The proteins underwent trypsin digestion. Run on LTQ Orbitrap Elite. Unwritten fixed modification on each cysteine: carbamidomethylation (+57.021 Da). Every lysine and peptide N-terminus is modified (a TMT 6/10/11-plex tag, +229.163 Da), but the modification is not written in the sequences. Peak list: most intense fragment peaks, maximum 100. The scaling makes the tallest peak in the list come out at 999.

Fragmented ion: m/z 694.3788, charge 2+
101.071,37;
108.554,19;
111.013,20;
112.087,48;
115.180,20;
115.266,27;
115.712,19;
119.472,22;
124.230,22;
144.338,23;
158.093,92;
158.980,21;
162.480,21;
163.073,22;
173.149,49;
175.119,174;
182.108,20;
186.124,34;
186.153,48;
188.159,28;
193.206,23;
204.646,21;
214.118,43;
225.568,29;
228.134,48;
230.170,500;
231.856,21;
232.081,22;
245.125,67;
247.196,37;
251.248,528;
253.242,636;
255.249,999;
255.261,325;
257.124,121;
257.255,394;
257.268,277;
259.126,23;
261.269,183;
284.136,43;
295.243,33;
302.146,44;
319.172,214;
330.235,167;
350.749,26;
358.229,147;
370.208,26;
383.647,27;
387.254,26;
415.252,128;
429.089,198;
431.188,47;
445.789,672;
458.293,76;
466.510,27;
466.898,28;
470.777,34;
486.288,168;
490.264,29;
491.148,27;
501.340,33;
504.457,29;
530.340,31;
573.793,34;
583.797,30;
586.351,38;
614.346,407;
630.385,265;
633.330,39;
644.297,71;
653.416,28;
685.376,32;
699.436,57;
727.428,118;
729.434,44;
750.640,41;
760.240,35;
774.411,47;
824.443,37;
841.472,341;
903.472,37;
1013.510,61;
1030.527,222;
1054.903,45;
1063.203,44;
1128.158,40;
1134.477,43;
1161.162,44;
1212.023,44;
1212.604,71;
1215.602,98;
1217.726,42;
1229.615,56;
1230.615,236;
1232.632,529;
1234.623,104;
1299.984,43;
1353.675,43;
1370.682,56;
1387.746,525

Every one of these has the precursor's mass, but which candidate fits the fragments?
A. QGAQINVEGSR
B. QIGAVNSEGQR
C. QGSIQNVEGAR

Answer: A, QGAQINVEGSR.

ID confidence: confident, 99%
Explained peaks:
mz,ion
101.071,immonium Q
112.087,immonium R-17
158.093,y1-17
175.119,y1
230.170,cleaved tag
245.125,y2-17
257.124,internal GAQ
302.146,y3-17
319.172,y3
330.235,a1
358.229,b1
370.208,internal GAQI
387.254,a2
415.252,b2
431.188,y4-17
458.293,a3
486.288,b3
586.351,a4
614.346,b4
644.297,y6-17
685.376,parent-18^2+
699.436,a5
727.428,b5
774.411,y7
824.443,b6-17
841.472,b6
1013.510,y10-17
1030.527,y10
1387.746,parent